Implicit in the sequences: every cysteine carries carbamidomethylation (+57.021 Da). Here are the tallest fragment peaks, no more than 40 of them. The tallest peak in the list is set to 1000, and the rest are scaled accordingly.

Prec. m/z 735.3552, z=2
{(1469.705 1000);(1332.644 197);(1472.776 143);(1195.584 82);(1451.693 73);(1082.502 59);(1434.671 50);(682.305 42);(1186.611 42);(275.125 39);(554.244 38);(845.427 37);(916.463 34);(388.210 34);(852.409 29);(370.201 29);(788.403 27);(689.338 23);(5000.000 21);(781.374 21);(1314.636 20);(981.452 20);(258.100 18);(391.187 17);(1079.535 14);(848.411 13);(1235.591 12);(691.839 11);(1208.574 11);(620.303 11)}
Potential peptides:
- HHLTEAVGAYEDK	0.99
Chemical formula: C64H96N18O22
Calculated monoisotopic mass: 1468.6947 Da
Precursor error: +0.8 ppm
Bonds covered: 11 of 12
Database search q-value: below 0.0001
Observed mass: 1468.696 Da
What each peak is: 275.125 is b2, 370.201 is b3-H2O, 388.210 is b3, 391.187 is y3, 554.244 is y4, 682.305 is y6, 689.338 is b6, 781.374 is y7, 788.403 is b7, 845.427 is b8, 852.409 is y8, 916.463 is b9, 981.452 is y9, 1079.535 is b10, 1082.502 is y10, 1195.584 is y11, 1208.574 is b11, 1314.636 is y12-H2O, 1332.644 is y12, 1469.705 is parent

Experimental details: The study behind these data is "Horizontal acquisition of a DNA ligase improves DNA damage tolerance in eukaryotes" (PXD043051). Species of origin: Adineta vaga. Sample details: material: whole animal soluble protein extract. The peptides result from digestion with trypsin. Instrument: timsTOF Pro.